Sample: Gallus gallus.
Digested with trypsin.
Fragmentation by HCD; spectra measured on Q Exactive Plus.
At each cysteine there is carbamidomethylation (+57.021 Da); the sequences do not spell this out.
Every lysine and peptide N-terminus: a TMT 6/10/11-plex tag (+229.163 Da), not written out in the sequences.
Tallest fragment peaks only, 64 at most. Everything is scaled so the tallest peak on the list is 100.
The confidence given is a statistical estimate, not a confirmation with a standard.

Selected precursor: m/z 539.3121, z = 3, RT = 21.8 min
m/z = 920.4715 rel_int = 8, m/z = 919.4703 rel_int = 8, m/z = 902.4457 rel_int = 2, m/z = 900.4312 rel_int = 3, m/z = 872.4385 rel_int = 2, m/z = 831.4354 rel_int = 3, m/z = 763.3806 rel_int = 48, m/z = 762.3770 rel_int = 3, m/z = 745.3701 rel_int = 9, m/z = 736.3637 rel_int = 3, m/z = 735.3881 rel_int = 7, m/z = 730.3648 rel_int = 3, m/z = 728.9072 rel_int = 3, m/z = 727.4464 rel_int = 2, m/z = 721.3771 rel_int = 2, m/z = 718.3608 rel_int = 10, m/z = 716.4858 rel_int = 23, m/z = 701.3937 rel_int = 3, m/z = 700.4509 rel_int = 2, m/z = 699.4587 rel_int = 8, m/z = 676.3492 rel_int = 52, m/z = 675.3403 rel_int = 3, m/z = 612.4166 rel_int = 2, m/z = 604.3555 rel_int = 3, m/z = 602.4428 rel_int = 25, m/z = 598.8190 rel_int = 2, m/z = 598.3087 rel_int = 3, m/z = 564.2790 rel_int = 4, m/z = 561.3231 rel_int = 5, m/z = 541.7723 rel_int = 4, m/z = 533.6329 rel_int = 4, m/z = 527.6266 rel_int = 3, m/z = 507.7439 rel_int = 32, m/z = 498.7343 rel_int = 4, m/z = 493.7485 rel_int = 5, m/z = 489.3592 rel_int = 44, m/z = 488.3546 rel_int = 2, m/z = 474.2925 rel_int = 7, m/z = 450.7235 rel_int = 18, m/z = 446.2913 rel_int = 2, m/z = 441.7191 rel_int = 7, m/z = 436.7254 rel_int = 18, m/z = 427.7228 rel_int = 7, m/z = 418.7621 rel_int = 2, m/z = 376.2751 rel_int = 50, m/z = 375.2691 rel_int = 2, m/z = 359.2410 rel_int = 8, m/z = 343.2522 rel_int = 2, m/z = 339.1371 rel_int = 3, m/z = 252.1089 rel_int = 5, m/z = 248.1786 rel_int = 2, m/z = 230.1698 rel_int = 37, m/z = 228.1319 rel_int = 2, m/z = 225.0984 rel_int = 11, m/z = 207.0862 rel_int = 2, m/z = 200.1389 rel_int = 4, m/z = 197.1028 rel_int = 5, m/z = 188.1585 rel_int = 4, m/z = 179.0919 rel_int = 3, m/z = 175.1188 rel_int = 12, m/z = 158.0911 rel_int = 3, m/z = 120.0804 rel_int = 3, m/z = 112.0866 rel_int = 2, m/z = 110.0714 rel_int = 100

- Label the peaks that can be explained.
  376.2751 is y(1) +K, 489.3592 is y(2) +L, 602.4428 is y(3) +L, 716.4858 is y(4) +N, 474.2925 is b(2) +PF, 561.3231 is b(3) +S, 676.3492 is b(4) +N[Deamidated], 763.3806 is b(5) +S, 900.4312 is b(6) +H, 450.7235 is b(6)++, 507.7439 is b(7)++ +N, 699.4587 is y(4)-NH3, 418.7621 is y(5)-NH3++, 745.3701 is b(5)-H2O, 441.7191 is b(6)-H2O++, 498.7343 is b(7)-H2O++, 446.2913 is a(2), 735.3881 is a(5), 533.6329 is p-NH3+++, 197.1028 is int(SH-CO), 200.1389 is int(NL-CO), 207.0862 is int(SH-H2O), 225.0984 is int(SH), 228.1319 is int(NL), 252.1089 is int(HN), 110.0714 is Imm-H, 120.0804 is Imm-F, 230.1698 is intact tag

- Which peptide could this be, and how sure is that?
  PFSN[Deamidated]SHNLLK
Confidence: confident

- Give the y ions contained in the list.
  y1, y2, y3 and y4.

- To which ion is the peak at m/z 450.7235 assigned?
  m/z 450.7235 represents b(6)++, namely the first 6 residues (PFSNSH), charge 2+.

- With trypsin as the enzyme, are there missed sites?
  Missed sites: 0.

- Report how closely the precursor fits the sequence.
  Error in ppm: +0.6 (calculated m/z 539.3118).